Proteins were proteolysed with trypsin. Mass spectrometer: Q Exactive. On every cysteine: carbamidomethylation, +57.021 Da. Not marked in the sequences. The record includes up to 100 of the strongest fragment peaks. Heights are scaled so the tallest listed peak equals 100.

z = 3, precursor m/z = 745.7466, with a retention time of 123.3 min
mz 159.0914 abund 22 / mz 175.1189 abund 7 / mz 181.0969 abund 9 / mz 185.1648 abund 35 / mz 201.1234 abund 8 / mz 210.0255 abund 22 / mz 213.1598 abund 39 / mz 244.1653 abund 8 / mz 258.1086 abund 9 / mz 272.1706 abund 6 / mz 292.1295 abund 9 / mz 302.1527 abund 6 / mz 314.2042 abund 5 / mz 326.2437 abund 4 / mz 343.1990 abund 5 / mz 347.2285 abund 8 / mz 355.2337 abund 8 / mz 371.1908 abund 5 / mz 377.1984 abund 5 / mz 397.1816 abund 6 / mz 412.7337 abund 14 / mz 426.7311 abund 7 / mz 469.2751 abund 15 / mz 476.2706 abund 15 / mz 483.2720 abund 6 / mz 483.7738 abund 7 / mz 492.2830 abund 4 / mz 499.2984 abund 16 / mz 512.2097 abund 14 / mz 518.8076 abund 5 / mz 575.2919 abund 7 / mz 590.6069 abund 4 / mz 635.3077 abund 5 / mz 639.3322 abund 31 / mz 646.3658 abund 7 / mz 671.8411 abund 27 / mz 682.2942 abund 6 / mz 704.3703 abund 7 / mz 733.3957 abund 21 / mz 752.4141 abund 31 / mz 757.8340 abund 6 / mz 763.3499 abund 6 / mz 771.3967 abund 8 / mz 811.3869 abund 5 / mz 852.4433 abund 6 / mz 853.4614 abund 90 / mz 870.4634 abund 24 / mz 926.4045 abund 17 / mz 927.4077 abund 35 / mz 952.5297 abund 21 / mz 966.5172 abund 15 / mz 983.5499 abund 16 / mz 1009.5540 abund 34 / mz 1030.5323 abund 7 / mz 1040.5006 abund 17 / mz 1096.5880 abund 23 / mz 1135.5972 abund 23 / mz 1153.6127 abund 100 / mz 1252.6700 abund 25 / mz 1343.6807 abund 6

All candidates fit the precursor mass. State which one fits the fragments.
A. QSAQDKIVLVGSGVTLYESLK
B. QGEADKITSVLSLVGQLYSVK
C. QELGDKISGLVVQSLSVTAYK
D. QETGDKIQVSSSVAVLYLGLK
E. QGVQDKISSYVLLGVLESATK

QSAQDKIVLVGSGVTLYESLK (A). Matched b and y ion counts: 14 for A, 1 for B, 2 for C, 1 for D and 0 for E.

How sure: 0.99
Identified fragments: 1153.6127 is y11; 853.4614 is y7; 213.1598 is IV internal; 185.1648 is IV-CO internal; 1009.5540 is y9; 752.4141 is y6; 639.3322 is y5; 1252.6700 is y12; 870.4634 is b8; 1135.5972 is y11-H2O; 1096.5880 is y10; 952.5297 is y8; 733.3957 is b15-H2O^2; 983.5499 is b9; 966.5172 is b9-NH3; 476.2706 is y4; 512.2097 is b5-H2O; 771.3967 is b7; 201.1234 is VT internal; 347.2285 is y3; 426.7311 is b8-H2O^2; 483.7738 is b9-H2O^2+i; 852.4433 is b8-H2O; 483.2720 is b9-H2O^2; 397.1816 is b4-H2O; 377.1984 is b7-H2O^2; 314.2042 is VTL internal; 326.2437 is IVL internal; 492.2830 is b9^2